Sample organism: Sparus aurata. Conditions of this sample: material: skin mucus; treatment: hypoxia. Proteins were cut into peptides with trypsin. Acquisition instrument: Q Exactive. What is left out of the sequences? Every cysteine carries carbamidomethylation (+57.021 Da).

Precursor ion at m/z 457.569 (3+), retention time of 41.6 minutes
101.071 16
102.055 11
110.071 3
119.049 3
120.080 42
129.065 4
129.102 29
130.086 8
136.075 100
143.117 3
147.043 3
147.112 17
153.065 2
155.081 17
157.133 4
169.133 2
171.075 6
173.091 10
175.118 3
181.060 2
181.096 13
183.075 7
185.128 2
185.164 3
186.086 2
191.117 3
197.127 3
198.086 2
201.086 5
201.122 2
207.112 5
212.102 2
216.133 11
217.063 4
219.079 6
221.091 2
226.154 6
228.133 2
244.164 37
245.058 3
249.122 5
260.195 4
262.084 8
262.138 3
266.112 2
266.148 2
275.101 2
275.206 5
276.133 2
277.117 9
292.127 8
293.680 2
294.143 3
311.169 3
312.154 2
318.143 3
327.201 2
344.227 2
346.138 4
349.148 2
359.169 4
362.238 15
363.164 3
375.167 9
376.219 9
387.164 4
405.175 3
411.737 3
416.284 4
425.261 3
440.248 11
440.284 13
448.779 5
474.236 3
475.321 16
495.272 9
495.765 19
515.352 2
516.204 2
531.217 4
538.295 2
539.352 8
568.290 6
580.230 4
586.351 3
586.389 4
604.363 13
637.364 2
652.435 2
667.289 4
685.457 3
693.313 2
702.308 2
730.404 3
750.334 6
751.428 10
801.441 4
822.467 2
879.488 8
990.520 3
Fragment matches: y1+ +K = 147.112, y2+ +K = 275.206, y3+ +S = 362.238, y4+ +I = 475.321, y5+ +E = 604.363, y6+ +F = 751.428, y6++ = 376.219, y7+ +A = 822.467, y7++ = 411.737, y8+ +G = 879.488, y8++ = 440.248, b2+ +EA = 201.086, y1-H2O+ = 129.102, y1-NH3+ = 130.086, y3-H2O+ = 344.227, y5-H2O+ = 586.351, y5-H2O++ = 293.680, y9-NH3+ = 990.520, y9-H2O++ = 495.272, y9-NH3++ = 495.765, b2-H2O+ = 183.075, b3-H2O+ = 346.138, b5-H2O+ = 531.217, a1+ = 102.055, a2+ = 173.091, int(GA) = 129.065, int(QG) = 186.086, int(IS) = 201.122, int(SK) = 216.133, int(FE-CO) = 249.122, int(GAF) = 276.133, int(FE) = 277.117, int(YQ) = 292.127, int(YQG) = 349.148, int(AYQ) = 363.164, int(GAFE) = 405.175, imm Q = 101.071, imm F = 120.080, imm Y = 136.075
Peptide: EAYQGAFEISKK [99%]
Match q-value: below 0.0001 | From protein: Tyrosine 3-monooxygenase/tryptophan 5-monooxygenase activation protein, beta polypeptide like (LOC115567184, A0A671V5M6) | Protein positions: 151-162 | Residues whose order the peaks leave open: E1-A2, Y3-Q4
Apparently also in the isolation window: M[Oxidation]NIVPVPK, charge 2, m/z 457.26; its peaks: y2+ = 244.164, b2+ = 262.084, b3+ = 375.167, y4+ = 440.284, b4+ = 474.236, y5+ = 539.352, y6+ = 652.435